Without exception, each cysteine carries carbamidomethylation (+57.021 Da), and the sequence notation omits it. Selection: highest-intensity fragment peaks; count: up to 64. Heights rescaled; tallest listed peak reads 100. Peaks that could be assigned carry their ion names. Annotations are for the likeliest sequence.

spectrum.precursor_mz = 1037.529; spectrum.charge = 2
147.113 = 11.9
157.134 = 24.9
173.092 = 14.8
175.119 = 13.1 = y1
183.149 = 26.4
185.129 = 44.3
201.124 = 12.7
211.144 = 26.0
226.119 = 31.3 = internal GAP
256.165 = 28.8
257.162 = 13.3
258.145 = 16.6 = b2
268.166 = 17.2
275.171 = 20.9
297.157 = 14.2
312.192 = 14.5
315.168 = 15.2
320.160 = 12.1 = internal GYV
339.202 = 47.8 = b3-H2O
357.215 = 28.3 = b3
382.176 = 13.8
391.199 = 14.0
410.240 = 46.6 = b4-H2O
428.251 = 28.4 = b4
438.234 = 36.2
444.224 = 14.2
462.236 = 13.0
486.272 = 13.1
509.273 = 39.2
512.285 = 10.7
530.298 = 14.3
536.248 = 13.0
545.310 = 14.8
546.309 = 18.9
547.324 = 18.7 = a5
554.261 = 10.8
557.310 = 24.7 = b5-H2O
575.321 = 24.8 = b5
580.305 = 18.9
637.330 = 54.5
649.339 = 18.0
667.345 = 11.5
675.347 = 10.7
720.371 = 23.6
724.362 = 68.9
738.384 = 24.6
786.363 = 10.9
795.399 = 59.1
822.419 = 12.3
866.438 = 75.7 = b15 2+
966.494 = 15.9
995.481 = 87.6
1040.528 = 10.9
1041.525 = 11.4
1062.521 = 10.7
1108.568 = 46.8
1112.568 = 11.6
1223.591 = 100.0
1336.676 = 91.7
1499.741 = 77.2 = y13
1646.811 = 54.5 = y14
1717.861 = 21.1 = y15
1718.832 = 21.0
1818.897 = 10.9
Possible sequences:
#1 KEVAFHCLEGYVLQGAPR - 0.90
Modifications: only the fixed ones
Chemical formula: C93H144N26O26S
Monoisotopic mass: 2073.0466 Da
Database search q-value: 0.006
Source protein: Sushi, von Willebrand factor type A, EGF and pentraxin domain-containing protein 1 (Svep1, A2AVA0)
Observed mass: 2073.043 Da
Residues whose order the peaks leave open: K1-E2, H6-G15, A16-P17

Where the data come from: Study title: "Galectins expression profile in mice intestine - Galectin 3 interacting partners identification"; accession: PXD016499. This sample is of Mus musculus origin. Jejunum enterocyte lysates (Triton X-100/NP40); lactose-agarose pull-down with on-bead trypsin/LysC digestion, or Gal3-His Ni-NTA pull-down, SDS-PAGE band, in-gel digestion, StageTip desalting; nanoLC-MS/MS on Q Exactive HF-X or Orbitrap Fusion. Digested with trypsin. Precursor fragmentation: HCD.